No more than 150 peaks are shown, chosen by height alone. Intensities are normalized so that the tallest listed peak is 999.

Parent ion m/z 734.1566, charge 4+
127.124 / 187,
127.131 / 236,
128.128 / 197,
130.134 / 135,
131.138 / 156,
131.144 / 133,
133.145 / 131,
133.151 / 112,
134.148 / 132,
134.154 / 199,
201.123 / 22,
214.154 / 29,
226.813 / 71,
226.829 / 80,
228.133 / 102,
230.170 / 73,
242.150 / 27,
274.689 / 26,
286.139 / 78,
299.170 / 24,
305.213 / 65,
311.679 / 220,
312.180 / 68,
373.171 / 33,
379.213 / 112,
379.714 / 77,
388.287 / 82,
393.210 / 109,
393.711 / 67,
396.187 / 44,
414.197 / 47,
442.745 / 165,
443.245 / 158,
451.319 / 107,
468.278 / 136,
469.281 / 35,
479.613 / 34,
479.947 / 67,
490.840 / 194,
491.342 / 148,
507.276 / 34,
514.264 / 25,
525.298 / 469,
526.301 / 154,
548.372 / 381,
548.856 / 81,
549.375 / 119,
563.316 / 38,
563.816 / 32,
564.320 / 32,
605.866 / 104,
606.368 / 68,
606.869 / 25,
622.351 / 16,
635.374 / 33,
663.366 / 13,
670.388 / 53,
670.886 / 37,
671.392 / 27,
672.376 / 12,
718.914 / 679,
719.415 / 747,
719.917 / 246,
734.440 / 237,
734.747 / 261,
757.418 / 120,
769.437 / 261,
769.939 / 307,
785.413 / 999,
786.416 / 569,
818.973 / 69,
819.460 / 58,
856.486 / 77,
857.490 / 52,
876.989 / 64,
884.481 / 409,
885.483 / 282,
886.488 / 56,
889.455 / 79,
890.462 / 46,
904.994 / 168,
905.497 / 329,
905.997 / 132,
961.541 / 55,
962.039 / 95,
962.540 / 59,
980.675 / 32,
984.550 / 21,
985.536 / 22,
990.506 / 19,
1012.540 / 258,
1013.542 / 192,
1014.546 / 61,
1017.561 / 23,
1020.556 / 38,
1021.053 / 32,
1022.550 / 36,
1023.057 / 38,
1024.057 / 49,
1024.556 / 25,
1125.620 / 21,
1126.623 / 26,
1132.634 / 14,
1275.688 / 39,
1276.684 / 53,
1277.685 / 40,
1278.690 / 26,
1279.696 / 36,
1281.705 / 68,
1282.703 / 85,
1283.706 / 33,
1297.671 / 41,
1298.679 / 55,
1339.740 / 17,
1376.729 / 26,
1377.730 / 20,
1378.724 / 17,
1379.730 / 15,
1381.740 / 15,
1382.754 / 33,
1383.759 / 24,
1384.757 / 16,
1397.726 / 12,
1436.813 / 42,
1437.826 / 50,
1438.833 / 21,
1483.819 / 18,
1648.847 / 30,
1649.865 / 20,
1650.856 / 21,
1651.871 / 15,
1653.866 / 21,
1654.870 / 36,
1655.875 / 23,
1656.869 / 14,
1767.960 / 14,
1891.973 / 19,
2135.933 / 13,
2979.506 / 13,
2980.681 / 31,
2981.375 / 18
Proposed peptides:
1) [+304.2071]-YGPYVQLGDVTPEDDK[+304.2071]PK[+304.2071]: 0.99
Modified residues: a TMTpro tag on the N-terminus, a TMTpro tag on K16 and a TMTpro tag on K18; Calculated mass: 2932.6004 Da; Precursor mass error: -1.0 ppm; Intensity explained: 76%; Source protein: DNA topoisomerase 1 (topA, Q6MP96); Residues: 688-705; Species: Bdellovibrio bacteriovorus; Measured neutral mass: 2932.597 Da; Residues whose order the peaks leave open: G8-D9
Identified fragments:
mz,ion
127.124,tag reporter
127.131,tag reporter
128.128,tag reporter
130.134,tag reporter
131.138,tag reporter
131.144,tag reporter
133.145,tag reporter
133.151,tag reporter
134.148,tag reporter
134.154,tag reporter
201.123,VT internal
214.154,QL-CO internal
228.133,VQ internal
242.150,QL internal
274.689,y2++
286.139,LGD internal
299.170,QLG internal
305.213,cleaved tag
373.171,GDVT internal
414.197,QLGD internal
451.319,y1
468.278,b1
469.281,b1 isotope
479.613,y7+++
490.840,y3++
491.342,y3++ isotope
525.298,b2
526.301,b2 isotope
548.372,y2
549.375,y2 isotope
605.866,y5++
606.368,y5++ isotope
606.869,y5++ 2nd isotope
622.351,b3
663.366,DDK[+304.2071] internal
670.388,y6++
670.886,y6++ isotope
671.392,y6++ 2nd isotope
718.914,y7++
719.415,y7++ isotope
719.917,y7++ 2nd isotope
757.418,a4
769.437,y8++
769.939,y8++ isotope
785.413,b4
786.416,b4 isotope
818.973,y9++
856.486,a5
857.490,a5 isotope
884.481,b5
885.483,b5 isotope
886.488,b5 2nd isotope
889.455,PEDDK[+304.2071] internal
890.462,PEDDK[+304.2071] internal isotope
904.994,y11++
905.497,y11++ isotope
905.997,y11++ 2nd isotope
961.541,y12++
962.039,y12++ isotope
962.540,y12++ 2nd isotope
980.675,y3
984.550,a6
1012.540,b6
1013.542,b6 isotope
1014.546,b6 2nd isotope
1125.620,b7
1126.623,b7 isotope
1297.671,b9
1298.679,b9 isotope
1436.813,y7
1437.826,y7 isotope
1438.833,y7 2nd isotope

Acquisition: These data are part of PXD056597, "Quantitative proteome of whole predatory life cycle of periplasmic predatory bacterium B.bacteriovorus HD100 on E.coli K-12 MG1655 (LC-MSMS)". Sample from Bdellovibrio bacteriovorus HD100. Sample conditions: strain: HD100 and K-12 MG1655; material: cell pellet; genotype: wild type; medium: Ca/HEPES buffer. Enzyme: trypsin. Spectra were acquired on Orbitrap Fusion Lumos.